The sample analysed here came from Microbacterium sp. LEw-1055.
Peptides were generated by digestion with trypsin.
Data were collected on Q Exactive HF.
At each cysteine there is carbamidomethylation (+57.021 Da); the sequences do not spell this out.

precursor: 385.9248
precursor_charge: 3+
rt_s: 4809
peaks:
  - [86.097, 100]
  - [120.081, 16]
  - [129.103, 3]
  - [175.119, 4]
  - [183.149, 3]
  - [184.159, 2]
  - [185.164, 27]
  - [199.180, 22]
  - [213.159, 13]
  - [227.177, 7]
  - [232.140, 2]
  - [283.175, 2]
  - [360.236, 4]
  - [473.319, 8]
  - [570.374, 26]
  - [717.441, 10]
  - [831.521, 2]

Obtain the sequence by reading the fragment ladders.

The precursor appears at m/z 385.9248 with charge 3+; its neutral mass is 1154.753 Da.

Start at 19.018 (water plus a proton) and follow the y series from the C-terminus:
y1 175.119: +156.101 = R
y2 232.140: +57.021 = G
y3 360.236: +128.096 = K
y4 473.319: +113.083 = L/I
y5 570.374: +97.055 = P
y6 717.441: +147.067 = F
Spacing between the final y ion and MH+: 438.32 = an unresolved gap

From these steps alone: [gap 438.32]FPLKGR. L is written for L/I.

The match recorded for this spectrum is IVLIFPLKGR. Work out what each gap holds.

Gap 438.32 -> IVLI (438.321)
The peptide's calculated mass is 1154.754 Da.

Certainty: confident, 99%
Matched peaks: 175.119: y1; 232.140: y2; 360.236: y3; 473.319: y4; 570.374: y5; 717.441: y6; 213.159: b2; 185.164: a2; 199.180: internal LI-28; 227.177: internal LI; 86.097: imm. L/I; 120.081: imm. F